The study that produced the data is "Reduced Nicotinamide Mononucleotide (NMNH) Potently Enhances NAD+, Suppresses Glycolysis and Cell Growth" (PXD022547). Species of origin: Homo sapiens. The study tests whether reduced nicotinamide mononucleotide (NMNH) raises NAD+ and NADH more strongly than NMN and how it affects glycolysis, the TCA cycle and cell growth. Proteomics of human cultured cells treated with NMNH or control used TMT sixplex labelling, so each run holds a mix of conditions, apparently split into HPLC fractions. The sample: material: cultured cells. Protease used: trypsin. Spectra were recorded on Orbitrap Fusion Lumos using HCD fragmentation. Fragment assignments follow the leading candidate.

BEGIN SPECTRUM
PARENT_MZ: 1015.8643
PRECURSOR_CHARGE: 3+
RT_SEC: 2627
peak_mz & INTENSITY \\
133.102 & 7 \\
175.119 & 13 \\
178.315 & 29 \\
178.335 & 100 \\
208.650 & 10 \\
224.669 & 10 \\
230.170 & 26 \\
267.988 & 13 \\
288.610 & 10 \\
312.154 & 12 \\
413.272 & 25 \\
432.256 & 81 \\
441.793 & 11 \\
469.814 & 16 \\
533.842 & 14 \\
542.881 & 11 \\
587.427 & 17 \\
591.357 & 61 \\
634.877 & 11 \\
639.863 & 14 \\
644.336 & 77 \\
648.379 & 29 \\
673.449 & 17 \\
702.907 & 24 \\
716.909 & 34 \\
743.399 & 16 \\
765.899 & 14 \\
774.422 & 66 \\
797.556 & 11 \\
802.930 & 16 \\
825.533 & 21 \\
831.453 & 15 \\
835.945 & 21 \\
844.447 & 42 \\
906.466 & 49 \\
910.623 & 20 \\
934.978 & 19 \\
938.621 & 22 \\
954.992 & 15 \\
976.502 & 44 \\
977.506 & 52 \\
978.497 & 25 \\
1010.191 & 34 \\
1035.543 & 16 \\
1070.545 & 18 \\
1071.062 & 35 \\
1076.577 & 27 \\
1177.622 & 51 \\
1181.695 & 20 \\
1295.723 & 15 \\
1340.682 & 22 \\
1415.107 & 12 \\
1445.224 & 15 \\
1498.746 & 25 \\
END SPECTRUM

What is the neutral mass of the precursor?
That works out to 3044.571 Da: (m/z − 1.00728) × 3.

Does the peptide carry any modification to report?
Yes. What should be reported: a TMT 6/10/11-plex tag on the N-terminus and a TMT 6/10/11-plex tag on K1.

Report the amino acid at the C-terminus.
Arginine, symbol R.

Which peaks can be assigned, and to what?
175.119  y1+ +R
432.256  y4+ +VTG
644.336  y6+ +PD
743.399  y7+ +V
906.466  y8+ +Y
977.506  y9+ +A
1076.577  y10+ +V
1177.622  y11+ +T
1340.682  y12+ +Y
1498.746  y14+ +GT
587.427  b1+ +(tmt)-K(tmt)
825.533  b3+ +TH
413.272  b3++
938.621  b4+ +I
469.814  b4++
533.842  b5++ +Q
1181.695  b6+ +D
591.357  b6++
648.379  b7++ +N
716.909  b8++ +H
774.422  b9++ +D
802.930  b10++ +G
934.978  b12++ +TY
639.863  b7-NH3++
765.899  b9-NH3++
844.447  b11-H2O++
976.502  b13-H2O++
910.623  a4+
1010.191  prec-NH3+++
312.154  int. VPD
230.170  intact tag

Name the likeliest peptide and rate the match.
1. (tmt)-K(tmt)THIQDNHDGTYTVAYVPDVTGR (confidence 0.99)

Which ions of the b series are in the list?
b1, b3, b4, b5, b6, b7, b8, b9, b10 and b12.

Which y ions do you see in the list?
y1, y4, y6, y7, y8, y9, y10, y11, y12 and y14.